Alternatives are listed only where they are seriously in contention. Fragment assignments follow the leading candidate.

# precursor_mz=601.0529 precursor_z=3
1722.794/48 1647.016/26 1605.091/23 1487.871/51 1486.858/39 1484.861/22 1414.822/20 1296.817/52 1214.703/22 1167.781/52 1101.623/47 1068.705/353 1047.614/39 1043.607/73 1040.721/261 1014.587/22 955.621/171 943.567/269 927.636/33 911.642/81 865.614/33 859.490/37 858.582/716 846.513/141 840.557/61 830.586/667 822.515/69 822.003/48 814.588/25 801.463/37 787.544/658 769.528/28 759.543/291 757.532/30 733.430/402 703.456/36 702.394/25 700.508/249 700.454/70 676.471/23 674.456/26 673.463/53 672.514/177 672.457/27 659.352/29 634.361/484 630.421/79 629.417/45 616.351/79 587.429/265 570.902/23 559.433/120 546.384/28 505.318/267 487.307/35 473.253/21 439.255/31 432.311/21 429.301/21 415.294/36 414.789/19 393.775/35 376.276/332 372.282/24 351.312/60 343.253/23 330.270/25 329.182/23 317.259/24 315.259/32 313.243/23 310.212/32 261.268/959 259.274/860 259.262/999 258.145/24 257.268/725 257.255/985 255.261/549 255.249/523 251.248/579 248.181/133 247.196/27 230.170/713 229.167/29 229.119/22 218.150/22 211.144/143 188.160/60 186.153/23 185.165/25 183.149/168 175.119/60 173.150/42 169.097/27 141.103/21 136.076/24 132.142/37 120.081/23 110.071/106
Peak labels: 376.276 [y1 +K(+229.16)] | 505.318 [y2 +E] | 634.361 [y3 +E] | 733.430 [y4 +V] | 846.513 [y5 +L] | 943.567 [y6 +P] | 1101.623 [y8 +SA] | 587.429 [b1 +(+229.16)-K(+229.16)] | 700.508 [b2 +L] | 787.544 [b3 +S] | 858.582 [b4 +A] | 1068.705 [b6 +PL] | 1167.781 [b7 +V] | 1296.817 [b8 +E] | 487.307 [y2-H2O] | 616.351 [y3-H2O] | 769.528 [b3-H2O] | 559.433 [a1] | 672.514 [a2] | 759.543 [a3] | 830.586 [a4] | 1040.721 [a6] | 310.212 [internal PLV] | 439.255 [internal PLVE] | 230.170 [whole tag]
Rank 1: (+229.16)-K(+229.16)LSAPLVEEK(+229.16)
Confidence in the match: firm, 99%
Not ruled out: none
Calculated monoisotopic mass: 1800.1329 Da | Precursor mass error: +2.2 ppm | Matched intensity: 43% | Protein: Niemann-Pick C1 protein (MGAL_10B056956, A0A8B6FCZ5) | Neutral mass: 1800.137 Da | Order taken from the database: none

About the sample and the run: Organism: Mytilus galloprovincialis. Experimental condition: material: oocytes; multiplexed conditions: seawater control, DMSO 1.5 M, ethylene glycol 1.5 M, each cryoprotectant with flash freezing or monitored slow freezing; fraction: 6. Peptides were generated by digestion with trypsin. Measured on LTQ Orbitrap Elite.